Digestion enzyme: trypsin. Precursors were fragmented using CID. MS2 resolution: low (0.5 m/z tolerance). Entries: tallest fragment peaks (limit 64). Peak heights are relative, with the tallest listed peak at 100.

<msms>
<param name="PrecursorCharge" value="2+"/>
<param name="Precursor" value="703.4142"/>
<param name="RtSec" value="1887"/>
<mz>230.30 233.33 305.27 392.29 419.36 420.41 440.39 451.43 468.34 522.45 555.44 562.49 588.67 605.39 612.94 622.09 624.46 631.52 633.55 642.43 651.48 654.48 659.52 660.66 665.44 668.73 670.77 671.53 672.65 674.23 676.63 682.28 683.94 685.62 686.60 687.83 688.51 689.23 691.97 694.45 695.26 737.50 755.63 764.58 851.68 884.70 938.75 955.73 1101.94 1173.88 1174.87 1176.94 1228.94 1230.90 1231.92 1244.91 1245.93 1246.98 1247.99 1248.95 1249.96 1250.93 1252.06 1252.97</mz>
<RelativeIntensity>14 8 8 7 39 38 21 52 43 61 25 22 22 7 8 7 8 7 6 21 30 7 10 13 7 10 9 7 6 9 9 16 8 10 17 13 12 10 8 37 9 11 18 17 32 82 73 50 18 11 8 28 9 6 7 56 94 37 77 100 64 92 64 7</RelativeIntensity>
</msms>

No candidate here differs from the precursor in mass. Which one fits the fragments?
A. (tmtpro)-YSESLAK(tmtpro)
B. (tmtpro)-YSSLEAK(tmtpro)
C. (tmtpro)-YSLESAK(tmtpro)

B = (tmtpro)-YSSLEAK(tmtpro).

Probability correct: 99%
Ions assigned:
451.43 y1+
522.45 y2+
651.48 y3+
764.58 y4+
851.68 y5+
938.75 y6+
468.34 b1+
555.44 b2+
642.43 b3+
755.63 b4+
884.70 b5+
955.73 b6+
633.55 y3-H2O+
624.46 b3-H2O+
737.50 b4-H2O+
440.39 a1+
694.45 p-H2O++